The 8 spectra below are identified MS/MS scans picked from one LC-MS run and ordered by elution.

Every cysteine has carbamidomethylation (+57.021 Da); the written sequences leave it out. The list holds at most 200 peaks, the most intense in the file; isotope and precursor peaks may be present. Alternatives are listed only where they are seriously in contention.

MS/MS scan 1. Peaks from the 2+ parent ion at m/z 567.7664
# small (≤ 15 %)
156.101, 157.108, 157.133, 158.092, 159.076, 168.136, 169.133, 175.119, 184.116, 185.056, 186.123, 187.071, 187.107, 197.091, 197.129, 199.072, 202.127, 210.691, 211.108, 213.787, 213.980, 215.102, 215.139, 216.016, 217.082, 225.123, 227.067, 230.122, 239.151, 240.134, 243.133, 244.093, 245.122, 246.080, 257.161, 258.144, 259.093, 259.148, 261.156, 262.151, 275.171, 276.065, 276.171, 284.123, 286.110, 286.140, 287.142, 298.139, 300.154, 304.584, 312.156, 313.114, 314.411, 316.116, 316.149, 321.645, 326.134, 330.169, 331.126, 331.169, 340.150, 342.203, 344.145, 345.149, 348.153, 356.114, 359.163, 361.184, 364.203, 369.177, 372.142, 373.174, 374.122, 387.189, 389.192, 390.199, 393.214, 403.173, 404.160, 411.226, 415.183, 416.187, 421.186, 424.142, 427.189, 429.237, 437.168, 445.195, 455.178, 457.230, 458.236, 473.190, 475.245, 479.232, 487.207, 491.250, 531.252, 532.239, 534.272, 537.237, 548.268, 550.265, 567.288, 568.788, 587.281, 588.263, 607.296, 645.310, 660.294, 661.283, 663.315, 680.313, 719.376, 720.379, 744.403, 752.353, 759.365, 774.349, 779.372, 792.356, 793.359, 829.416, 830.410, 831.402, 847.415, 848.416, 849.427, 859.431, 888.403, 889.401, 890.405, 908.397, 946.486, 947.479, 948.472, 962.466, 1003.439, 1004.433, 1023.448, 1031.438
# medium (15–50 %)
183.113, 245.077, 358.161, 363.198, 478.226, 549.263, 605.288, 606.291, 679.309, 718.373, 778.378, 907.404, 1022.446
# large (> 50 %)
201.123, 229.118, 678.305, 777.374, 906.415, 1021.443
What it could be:
  IDEVEADTSR (near certain)
Chemical formula: C45H75N13O21 | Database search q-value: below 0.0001
Fragment matches: y1 +R 175.119, y2 +S 262.151, y3 +T 363.198, y4 +D 478.226, y5 +A 549.263, y6 +E 678.305, y7 +V 777.374, y7^2 389.192, y8 +E 906.415, y9 +D 1021.443, b2 +ID 229.118, b3 +E 358.161, b4 +V 457.230, y1-18 157.108, y1-17 158.092, y2-17 245.122, y5-18 531.252, y5-17 532.239, y6-18 660.294, y6-17 661.283, y7-18 759.365, y8-18 888.403, y8-17^2 445.195, y9-18 1003.439, b2-18 211.108, b3-18 340.150, a2 201.123, a3 330.169, a4 429.237, int(AD-28) 159.076, int(AD) 187.071, int(DT-18) 199.072, int(DT) 217.082, int(DE-18) 227.067, int(DE) 245.077, int(VEA) 300.154, int(EAD) 316.116, int(DEV-18) 326.134, int(DEV) 344.145, int(VEAD) 415.183, int(DEVE) 473.190, a2+i 202.127, b2+i 230.122, int(DE)+i 246.080, a3+i 331.169, int(DEV)+i 345.149, b3+i 359.163, y3+i 364.203, int(VEAD)+i 416.187, b4+i 458.236, y4+i 479.232, y5+i 550.265, y6+i 679.309, y6+2i 680.313, y7+i 778.378, y8-18+i 889.401, y8-18+2i 890.405, y9-18+i 1004.433, y9+i 1022.446, y9+2i 1023.448

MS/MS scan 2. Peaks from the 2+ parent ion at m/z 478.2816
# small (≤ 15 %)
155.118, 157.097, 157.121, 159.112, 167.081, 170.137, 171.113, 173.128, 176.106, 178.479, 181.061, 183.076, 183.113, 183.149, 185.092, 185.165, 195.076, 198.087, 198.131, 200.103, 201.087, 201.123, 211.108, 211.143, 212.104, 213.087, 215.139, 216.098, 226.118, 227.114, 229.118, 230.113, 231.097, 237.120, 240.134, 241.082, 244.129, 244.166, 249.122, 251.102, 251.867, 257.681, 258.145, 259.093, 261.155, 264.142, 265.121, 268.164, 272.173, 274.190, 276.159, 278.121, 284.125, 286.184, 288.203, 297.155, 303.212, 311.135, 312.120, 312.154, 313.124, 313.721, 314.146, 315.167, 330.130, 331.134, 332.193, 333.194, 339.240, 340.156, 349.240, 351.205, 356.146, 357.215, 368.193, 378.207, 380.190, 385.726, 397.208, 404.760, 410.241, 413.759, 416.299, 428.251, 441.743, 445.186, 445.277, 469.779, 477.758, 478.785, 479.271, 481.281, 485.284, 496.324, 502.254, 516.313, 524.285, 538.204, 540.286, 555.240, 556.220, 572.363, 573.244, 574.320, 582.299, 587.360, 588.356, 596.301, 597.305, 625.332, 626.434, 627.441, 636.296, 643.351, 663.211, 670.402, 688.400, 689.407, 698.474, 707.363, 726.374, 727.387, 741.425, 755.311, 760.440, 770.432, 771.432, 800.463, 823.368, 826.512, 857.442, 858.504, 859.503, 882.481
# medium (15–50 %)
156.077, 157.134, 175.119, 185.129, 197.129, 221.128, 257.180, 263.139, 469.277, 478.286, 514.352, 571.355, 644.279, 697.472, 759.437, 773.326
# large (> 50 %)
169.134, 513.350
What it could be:
  EEALPLKR (near certain)
Chemical formula: C42H74N12O13 | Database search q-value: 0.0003
Fragment matches: y1 +R 175.119, y2 +K 303.212, y3 +L 416.299, y4 +P 513.350, y4^2 257.180, y5 +L 626.434, y5^2 313.721, y6 +A 697.472, y6^2 349.240, y7 +E 826.512, y7^2 413.759, b2 +EE 259.093, b3 +A 330.130, y2-17 286.184, y4-17 496.324, y7-18^2 404.760, b2-18 241.082, b3-18 312.120, a2 231.097, precursor-18^2 469.277, precursor^2 478.286, int(PLK) 339.240, y4^2+i 257.681, b3-18+i 313.124, b3+i 331.134, precursor-18^2+i 469.779, precursor^2+i 478.785, y4+i 514.352, y5+i 627.441, y6+i 698.474

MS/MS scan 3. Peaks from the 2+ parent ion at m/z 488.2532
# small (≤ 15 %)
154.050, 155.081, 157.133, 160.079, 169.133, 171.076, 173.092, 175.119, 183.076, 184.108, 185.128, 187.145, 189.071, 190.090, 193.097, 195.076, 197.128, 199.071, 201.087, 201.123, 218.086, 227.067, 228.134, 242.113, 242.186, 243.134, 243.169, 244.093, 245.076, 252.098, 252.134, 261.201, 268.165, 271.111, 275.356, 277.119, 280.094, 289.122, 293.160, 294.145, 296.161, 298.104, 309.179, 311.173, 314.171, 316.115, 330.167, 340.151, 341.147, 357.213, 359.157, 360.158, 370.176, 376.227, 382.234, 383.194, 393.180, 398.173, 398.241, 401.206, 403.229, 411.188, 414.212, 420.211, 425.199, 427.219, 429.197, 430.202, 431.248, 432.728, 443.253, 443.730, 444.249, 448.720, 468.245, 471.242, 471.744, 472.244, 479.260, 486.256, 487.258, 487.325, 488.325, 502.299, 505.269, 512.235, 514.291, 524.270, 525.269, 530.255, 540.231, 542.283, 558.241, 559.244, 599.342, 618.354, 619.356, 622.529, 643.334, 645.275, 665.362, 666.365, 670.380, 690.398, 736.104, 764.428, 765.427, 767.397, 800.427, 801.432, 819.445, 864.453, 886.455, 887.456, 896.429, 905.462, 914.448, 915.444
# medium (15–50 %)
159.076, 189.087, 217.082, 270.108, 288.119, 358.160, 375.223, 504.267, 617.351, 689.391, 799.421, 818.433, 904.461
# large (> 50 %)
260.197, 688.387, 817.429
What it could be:
  ASEALEDLK (near certain)
Chemical formula: C41H70N10O17 | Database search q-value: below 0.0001
Fragment matches: y2 +LK 260.197, y3 +D 375.223, y4 +E 504.267, y5 +L 617.351, y5^2 309.179, y6 +A 688.387, y7 +E 817.429, y8 +S 904.461, b2 +AS 159.076, b3 +E 288.119, b4 +A 359.157, y2-18 242.186, y2-17 243.169, y3-18 357.213, y4-18 486.256, y5-18 599.342, y6-18 670.380, y7-18 799.421, y8-18 886.455, y8-18^2 443.730, b3-18 270.108, b4-18 341.147, int(AL-28) 157.133, int(EA-28) 173.092, int(EA-18) 183.076, int(AL) 185.128, int(SE-28) 189.087, int(SE-18) 199.071, int(EA) 201.087, int(SE) 217.082, int(ED-18) 227.067, int(LE) 243.134, int(ED) 245.076, int(EAL-18) 296.161, int(EAL) 314.171, int(LED-18) 340.151, int(LED) 358.160, int(SEAL) 401.206, int(ALED) 429.197, int(LEDL) 471.242, b2+i 160.079, int(SE-28)+i 190.090, int(SE)+i 218.086, y2+i 261.201, b3-18+i 271.111, b3+i 289.122, b4+i 360.158, y3+i 376.227, int(ALED)+i 430.202, int(LEDL)+i 472.244, y4-18+i 487.258, y4+i 505.269, y5+i 618.354, y5+2i 619.356, y6+i 689.391, y6+2i 690.398, y7-18+i 800.427, y7-18+2i 801.432, y7+i 818.433, y8-18+i 887.456, y8+i 905.462

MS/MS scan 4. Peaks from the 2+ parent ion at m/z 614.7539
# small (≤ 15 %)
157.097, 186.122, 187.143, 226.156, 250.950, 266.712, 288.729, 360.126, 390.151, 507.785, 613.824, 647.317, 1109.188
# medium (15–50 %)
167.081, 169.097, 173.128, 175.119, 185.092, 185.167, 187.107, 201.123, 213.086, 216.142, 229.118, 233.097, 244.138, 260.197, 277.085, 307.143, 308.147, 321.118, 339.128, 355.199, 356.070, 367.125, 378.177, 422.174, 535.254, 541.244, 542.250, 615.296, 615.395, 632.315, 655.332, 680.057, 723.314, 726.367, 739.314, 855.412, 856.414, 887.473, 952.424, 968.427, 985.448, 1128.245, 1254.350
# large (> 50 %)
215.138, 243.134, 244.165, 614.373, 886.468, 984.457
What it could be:
  EM(+15.99)TGAGMLDCK (very likely)
Chemical formula: C47H81N13O19S3 | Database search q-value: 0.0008
Fragment matches: y2 +CK 307.143, y3 +D 422.174, y4 +L 535.254, y6 +GM 723.314, y9 +TGA 952.424, b2 +EM(+15.99) 277.085, b2-64 213.086, b3-18 360.126, y2+i 308.147

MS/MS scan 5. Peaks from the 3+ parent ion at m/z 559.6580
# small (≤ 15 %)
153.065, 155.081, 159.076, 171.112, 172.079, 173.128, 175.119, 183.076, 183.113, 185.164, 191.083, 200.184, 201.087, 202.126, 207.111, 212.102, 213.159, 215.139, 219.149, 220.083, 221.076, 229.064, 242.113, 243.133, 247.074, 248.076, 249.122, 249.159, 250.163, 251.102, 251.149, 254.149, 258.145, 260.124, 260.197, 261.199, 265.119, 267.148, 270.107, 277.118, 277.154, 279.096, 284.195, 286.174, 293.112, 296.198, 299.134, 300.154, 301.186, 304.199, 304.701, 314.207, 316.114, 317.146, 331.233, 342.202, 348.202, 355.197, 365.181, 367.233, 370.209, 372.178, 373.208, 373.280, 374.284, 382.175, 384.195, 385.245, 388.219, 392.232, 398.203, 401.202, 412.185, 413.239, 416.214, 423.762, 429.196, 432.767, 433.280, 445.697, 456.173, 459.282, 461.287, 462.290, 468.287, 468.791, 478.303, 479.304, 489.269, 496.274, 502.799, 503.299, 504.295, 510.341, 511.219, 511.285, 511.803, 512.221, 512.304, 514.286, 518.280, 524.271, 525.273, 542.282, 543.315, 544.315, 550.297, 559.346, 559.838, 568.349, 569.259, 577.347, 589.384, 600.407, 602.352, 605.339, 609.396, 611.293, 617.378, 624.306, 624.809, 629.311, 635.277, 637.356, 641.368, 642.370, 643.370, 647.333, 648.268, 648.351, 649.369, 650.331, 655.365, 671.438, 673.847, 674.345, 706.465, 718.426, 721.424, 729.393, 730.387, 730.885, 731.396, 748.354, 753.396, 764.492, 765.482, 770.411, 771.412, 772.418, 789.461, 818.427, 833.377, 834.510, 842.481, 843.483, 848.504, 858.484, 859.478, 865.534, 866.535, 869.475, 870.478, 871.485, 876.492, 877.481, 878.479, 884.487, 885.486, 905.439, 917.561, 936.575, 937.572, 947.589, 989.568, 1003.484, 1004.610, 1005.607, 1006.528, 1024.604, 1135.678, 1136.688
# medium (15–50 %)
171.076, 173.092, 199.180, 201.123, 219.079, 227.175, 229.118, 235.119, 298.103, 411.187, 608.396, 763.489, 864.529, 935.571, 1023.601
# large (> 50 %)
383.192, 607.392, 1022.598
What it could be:
  EADILISATGVPHLIK (near certain)
Chemical formula: C76H129N19O23 | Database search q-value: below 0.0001
Fragment matches: y2 +IK 260.197, y3 +L 373.280, y4 +H 510.341, y5 +P 607.392, y5^2 304.199, y6 +V 706.465, y7 +G 763.489, y8 +T 864.529, y8^2 432.767, y9 +A 935.571, y9^2 468.287, y10 +S 1022.598, y10^2 511.803, y11 +I 1135.678, y11^2 568.349, b2 +EA 201.087, b3 +D 316.114, b4 +I 429.196, b5 +L 542.282, b6 +I 655.365, y8-18^2 423.762, y9-18 917.561, y9-18^2 459.282, y10-18^2 502.799, b2-18 183.076, b3-18 298.103, b4-18 411.187, b5-18 524.271, b6-18 637.356, a2 173.092, a4 401.202, a5 514.286, int(SA) 159.076, int(IS-28) 173.128, int(IS-18) 183.113, int(IL-28) 199.180, int(IS) 201.123, int(IL) 227.175, int(DI) 229.118, int(PH) 235.119, int(SAT-18) 242.113, int(HL) 251.149, int(GVP) 254.149, int(TGV) 258.145, int(SAT) 260.124, int(LIS-18) 296.198, int(ADI) 300.154, int(LIS) 314.207, int(SATG) 317.146, int(DIL) 342.202, int(PHL) 348.202, int(TGVP) 355.197, int(ISAT) 373.208, int(LISA) 385.245, int(ADIL) 413.239, int(PHLI) 461.287, int(IL-28)+i 200.184, int(IS)+i 202.126, y2+i 261.199, y5^2+i 304.701, y3+i 374.284, int(PHLI)+i 462.290, y9^2+i 468.791, y10-18^2+i 503.299, y10^2+i 512.304, b5-18+i 525.273, y5+i 608.396, y5+2i 609.396, y7+i 764.492, y8+i 865.534, y8+2i 866.535, y9+i 936.575, y9+2i 937.572, y10+i 1023.601, y10+2i 1024.604, y11+i 1136.688

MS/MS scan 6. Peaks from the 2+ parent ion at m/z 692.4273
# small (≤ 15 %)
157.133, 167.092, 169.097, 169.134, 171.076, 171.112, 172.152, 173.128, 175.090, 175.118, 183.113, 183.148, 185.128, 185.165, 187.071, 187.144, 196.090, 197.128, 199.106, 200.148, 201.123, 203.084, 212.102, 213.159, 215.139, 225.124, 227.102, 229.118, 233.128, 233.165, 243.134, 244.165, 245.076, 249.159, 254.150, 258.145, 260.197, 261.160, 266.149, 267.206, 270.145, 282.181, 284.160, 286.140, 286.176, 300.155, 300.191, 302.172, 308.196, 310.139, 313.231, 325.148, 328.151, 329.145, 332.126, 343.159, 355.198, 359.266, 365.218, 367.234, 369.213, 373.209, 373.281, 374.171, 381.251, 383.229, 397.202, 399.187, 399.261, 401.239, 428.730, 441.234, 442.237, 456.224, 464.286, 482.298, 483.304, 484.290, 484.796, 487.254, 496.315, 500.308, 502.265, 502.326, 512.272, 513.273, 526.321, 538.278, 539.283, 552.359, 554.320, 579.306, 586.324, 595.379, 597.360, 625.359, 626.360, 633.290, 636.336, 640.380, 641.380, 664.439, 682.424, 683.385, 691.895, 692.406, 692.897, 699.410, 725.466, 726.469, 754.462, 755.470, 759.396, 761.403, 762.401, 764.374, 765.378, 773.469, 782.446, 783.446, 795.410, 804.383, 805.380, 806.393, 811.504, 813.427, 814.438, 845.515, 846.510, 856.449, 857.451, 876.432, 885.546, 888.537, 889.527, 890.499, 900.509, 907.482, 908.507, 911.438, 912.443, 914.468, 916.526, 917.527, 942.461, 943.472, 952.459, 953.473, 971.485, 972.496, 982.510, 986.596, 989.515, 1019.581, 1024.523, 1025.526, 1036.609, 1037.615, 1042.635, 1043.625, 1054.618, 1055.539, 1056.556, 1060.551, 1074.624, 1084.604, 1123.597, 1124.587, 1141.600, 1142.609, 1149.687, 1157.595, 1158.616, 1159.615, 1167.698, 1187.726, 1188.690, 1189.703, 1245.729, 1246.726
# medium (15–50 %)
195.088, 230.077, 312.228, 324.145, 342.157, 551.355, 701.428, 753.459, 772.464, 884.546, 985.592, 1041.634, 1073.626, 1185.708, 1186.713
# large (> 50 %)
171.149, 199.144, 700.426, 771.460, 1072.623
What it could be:
  VVLSTIAPTELLK (near certain)
Chemical formula: C64H114N14O19 | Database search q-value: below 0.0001
Fragment matches: y2 +LK 260.197, y3 +L 373.281, y4 +E 502.326, y6 +PT 700.426, y7 +A 771.460, y8 +I 884.546, y9 +T 985.592, y10 +S 1072.623, y11 +L 1185.708, b2 +VV 199.144, b3 +L 312.228, b4 +S 399.261, b5 +T 500.308, y9-18^2 484.290, y10-18 1054.618, y11-18 1167.698, b4-18 381.251, b5-18 482.298, b6-18 595.379, a2 171.149, int(IA-28) 157.133, int(AP) 169.097, int(PT-28) 171.112, int(LS-28) 173.128, int(LS-18) 183.113, int(IA) 185.128, int(VL-28) 185.165, int(TI-28) 187.144, int(TI-18) 197.128, int(PT) 199.106, int(LS) 201.123, int(VL) 213.159, int(TI) 215.139, int(EL-18) 225.124, int(EL) 243.134, int(APT) 270.145, int(IAP) 282.181, int(LST-18) 284.160, int(TIA) 286.176, int(VLS) 300.191, int(LST) 302.172, int(PTE-18) 310.139, int(PTE) 328.151, int(STIA) 373.209, int(TIAP) 383.229, int(APTE) 399.187, int(VLST) 401.239, int(PTEL) 441.234, int(PTELL) 554.320, a2+i 172.152, b2+i 200.148, b3+i 313.231, int(PTEL)+i 442.237, b5-18+i 483.304, y6+i 701.428, y7+i 772.464, y7+2i 773.469, y8+i 885.546, y9+i 986.596, y10+i 1073.626, y10+2i 1074.624, y11+i 1186.713, y11+2i 1187.726
Another precursor seems to contribute: DNVIFEEATAFK (2+), giving b2 230.077, b3 329.145, y3 365.218, y8 942.461, y9 1055.539

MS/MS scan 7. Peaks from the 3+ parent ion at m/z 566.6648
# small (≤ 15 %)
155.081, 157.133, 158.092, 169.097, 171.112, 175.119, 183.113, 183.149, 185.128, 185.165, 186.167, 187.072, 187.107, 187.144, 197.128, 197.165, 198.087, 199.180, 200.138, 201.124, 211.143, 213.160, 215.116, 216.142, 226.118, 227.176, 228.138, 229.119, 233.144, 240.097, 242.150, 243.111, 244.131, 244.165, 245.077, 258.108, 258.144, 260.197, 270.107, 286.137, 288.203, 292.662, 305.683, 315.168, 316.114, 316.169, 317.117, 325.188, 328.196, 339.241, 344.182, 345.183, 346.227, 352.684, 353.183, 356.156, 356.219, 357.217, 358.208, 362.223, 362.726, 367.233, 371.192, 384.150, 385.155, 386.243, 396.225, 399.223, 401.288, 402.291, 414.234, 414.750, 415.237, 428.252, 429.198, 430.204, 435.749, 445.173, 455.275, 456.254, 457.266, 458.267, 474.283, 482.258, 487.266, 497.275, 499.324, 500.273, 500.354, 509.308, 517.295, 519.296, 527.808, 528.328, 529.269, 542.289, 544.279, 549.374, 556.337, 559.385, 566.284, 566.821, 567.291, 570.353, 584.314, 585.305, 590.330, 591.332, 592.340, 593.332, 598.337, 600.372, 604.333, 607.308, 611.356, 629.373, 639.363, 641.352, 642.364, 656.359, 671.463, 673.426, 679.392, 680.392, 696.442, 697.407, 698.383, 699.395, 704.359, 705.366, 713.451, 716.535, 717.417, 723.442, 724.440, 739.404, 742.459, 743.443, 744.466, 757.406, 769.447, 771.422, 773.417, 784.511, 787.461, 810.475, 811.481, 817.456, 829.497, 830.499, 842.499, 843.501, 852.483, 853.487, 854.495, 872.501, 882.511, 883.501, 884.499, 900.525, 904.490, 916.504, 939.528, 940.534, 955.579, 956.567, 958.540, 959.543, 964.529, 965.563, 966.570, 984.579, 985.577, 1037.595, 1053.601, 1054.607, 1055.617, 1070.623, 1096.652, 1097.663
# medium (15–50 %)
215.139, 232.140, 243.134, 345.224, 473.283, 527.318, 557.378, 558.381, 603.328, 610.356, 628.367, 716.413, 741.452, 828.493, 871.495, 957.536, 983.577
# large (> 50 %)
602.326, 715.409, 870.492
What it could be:
  KDAVLTLEILEQIGR (near certain)
Chemical formula: C75H132N20O24 | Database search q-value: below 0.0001
Fragment matches: y1 +R 175.119, y2 +G 232.140, y3 +I 345.224, y4 +Q 473.283, y5 +E 602.326, y6 +L 715.409, y6^2 358.208, y7 +I 828.493, y7^2 414.750, y8 +E 957.536, y9 +L 1070.623, b2 +KD 244.131, b3 +A 315.168, b4 +V 414.234, b5 +L 527.318, b6 +T 628.367, b7 +L 741.452, b8 +E 870.492, b8^2 435.749, b9 +I 983.577, b10 +L 1096.652, y1-17 158.092, y2-17 215.116, y3-17 328.196, y4-18 455.275, y4-17 456.254, y5-18 584.314, y5-18^2 292.662, y6-17 698.383, y7-18 810.475, y8-18 939.528, y9-17 1053.601, b2-18 226.118, b4-18 396.225, b5-18 509.308, b6-18 610.356, b6-18^2 305.683, b7-18 723.442, b7-18^2 362.223, b8-18 852.483, b9-18 965.563, a5 499.324, a6 600.372, a7 713.451, a8 842.499, a9 955.579, int(AV) 171.112, int(DA) 187.072, int(LT-28) 187.144, int(LT-18) 197.128, int(IL-28) 199.180, int(LT) 215.139, int(IL) 227.176, int(EQ-18) 240.097, int(QI) 242.150, int(LE) 243.134, int(EQ) 258.108, int(DAV) 286.137, int(TLE) 344.182, int(LEQ-18) 353.183, int(LEI) 356.219, int(LEQ) 371.192, int(DAVL) 399.223, int(LTLE) 457.266, int(LT)+i 216.142, y2+i 233.144, int(TLE)+i 345.183, y3+i 346.227, b7-18^2+i 362.726, b4+i 415.237, int(LTLE)+i 458.267, y4+i 474.283, y5+i 603.328, y5+2i 604.333, b6-18+i 611.356, b6+i 629.373, y6+i 716.413, y6+2i 717.417, b7-18+i 724.440, b7+i 742.459, y7-18+i 811.481, y7+i 829.497, y7+2i 830.499, a8+i 843.501, b8-18+i 853.487, b8-18+2i 854.495, b8+i 871.495, b8+2i 872.501, y8-18+i 940.534, y8+i 958.540, y8+2i 959.543, b9-18+i 966.570, b9+i 984.579, b9+2i 985.577, y9-17+i 1054.607, y9-17+2i 1055.617, b10+i 1097.663
Another precursor seems to contribute: VLDEALPGDNIGVLLR (3+), giving b2 213.160, y2 288.203, y3 401.288, y4 500.354, y5 557.378, b6 641.352

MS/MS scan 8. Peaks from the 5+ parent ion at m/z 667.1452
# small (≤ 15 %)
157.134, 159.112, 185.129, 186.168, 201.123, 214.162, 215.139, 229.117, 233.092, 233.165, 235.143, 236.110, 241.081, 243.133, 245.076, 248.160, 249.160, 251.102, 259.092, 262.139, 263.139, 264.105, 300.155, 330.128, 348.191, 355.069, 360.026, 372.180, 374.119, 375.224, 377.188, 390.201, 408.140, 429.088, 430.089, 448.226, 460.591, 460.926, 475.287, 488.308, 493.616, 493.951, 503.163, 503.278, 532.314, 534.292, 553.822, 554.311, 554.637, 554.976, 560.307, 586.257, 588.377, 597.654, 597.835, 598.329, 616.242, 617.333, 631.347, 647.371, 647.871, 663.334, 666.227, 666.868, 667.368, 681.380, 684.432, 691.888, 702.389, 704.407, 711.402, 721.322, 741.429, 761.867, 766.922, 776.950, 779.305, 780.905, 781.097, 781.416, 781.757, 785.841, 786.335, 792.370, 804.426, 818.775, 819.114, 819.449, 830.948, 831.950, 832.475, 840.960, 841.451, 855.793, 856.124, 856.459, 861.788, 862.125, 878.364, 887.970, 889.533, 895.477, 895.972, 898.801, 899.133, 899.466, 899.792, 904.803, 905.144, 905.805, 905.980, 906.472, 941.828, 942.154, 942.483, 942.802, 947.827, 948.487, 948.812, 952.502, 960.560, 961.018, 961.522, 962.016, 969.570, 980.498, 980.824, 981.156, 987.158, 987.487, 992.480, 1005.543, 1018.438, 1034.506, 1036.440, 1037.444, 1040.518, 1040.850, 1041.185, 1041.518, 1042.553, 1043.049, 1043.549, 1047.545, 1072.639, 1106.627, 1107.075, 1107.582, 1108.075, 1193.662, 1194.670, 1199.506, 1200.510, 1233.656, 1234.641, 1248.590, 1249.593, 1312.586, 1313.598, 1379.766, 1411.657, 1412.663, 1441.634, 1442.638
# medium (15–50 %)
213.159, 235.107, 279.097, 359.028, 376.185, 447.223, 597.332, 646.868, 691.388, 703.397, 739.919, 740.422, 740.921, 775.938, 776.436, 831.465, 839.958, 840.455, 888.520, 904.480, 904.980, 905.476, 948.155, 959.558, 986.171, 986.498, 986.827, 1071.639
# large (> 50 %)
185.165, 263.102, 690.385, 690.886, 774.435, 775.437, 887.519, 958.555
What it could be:
  IVYDEEELKEYLEEAVSVSHERPVLIDK (near certain)
Chemical formula: C149H235N35O51 | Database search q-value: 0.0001
Fragment matches: y2 +DK 262.139, y3 +I 375.224, y4 +L 488.308, y6 +PV 684.432, y8 +ER 969.570, y9 +H 1106.627, y9^2 553.822, y10 +S 1193.662, y10^2 597.332, y11^2 +V 646.868, y12 +S 1379.766, y12^2 690.385, y12^3 460.591, y13^2 +V 739.919, y13^3 493.616, y15^2 +EA 839.958, y15^3 560.307, y16^2 +E 904.480, y17^2 +L 961.018, y18^2 +Y 1042.553, y19^2 +E 1107.075, y21^3 +LK 818.775, y22^3 +E 861.788, y23^3 +E 904.803, y24^3 +E 947.827, y25^3 +D 986.171, y26^3 +Y 1040.518, b2 +IV 213.159, b7 878.364, b10 +LKE 1248.590, b11 +Y 1411.657, b25^3 986.498, y12-18^2 681.380, y14-17^2 766.922, y15-18^2 830.948, y16-18^2 895.477, y17-17^2 952.502, a2 185.165, int(ID-28) 201.123, int(EL-28) 215.139, int(ID) 229.117, int(VY-28) 235.143, int(EE-18) 241.081, int(EL) 243.133, int(DE) 245.076, int(YD-28) 251.102, int(EE) 259.092, int(VY) 263.139, int(YD) 279.097, int(EAV) 300.155, int(EEA) 330.128, int(DEE) 374.119, int(YDE) 408.140, int(DEEE) 503.163, int(LKEY) 534.292, a2+i 186.168, b2+i 214.162, y12^3+i 460.926, y13^3+i 493.951, y10^2+i 597.835, y11^2+i 647.371, y11^2+2i 647.871, y12^2+i 690.886, y12^2+2i 691.388, y12^2+3i 691.888, y13^2+i 740.422, y13^2+2i 740.921, y13^2+3i 741.429, y21^3+i 819.114, y21^3+2i 819.449, y15^2+i 840.455, y15^2+2i 840.960, y22^3+i 862.125, y16-18^2+i 895.972, y16^2+i 904.980, y23^3+i 905.144, y16^2+2i 905.476, y16^2+3i 905.980, y24^3+i 948.155, y24^3+2i 948.487, y17^2+i 961.522, y17^2+2i 962.016, b25^3+i 986.827, b25^3+2i 987.158, b25^3+3i 987.487, y26^3+i 1040.850, y26^3+2i 1041.185, y26^3+3i 1041.518, y18^2+i 1043.049, y18^2+2i 1043.549, y19^2+i 1107.582, y19^2+2i 1108.075, y10+i 1194.670, b10+i 1249.593, b11+i 1412.663
Another precursor seems to contribute: DFIALADLNITK (2+), giving y2 248.160, b2 263.102, b3 376.185, b4 447.223, y4 475.287, b6 631.347, y6 703.397, y7 774.435, y8 887.519, y9 958.555, y10 1071.639

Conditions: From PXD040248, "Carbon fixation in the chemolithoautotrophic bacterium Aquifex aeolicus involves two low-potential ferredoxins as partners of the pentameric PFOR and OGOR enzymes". Sample species: Aquifex aeolicus. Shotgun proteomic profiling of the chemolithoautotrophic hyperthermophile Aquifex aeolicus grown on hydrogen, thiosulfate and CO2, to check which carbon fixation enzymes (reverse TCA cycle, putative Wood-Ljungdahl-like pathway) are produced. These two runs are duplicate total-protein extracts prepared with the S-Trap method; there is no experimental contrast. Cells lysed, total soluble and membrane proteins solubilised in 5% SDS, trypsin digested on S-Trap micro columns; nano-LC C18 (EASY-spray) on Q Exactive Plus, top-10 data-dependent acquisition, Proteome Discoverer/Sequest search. The sample: strain: VF5; material: cells; medium: SME mineral medium with thiosulfate under H2/CO2; time: late exponential phase; extract: total protein extract (5% SDS), S-Trap digestion. Enzymatic digestion was performed using trypsin. Fragmentation type: HCD.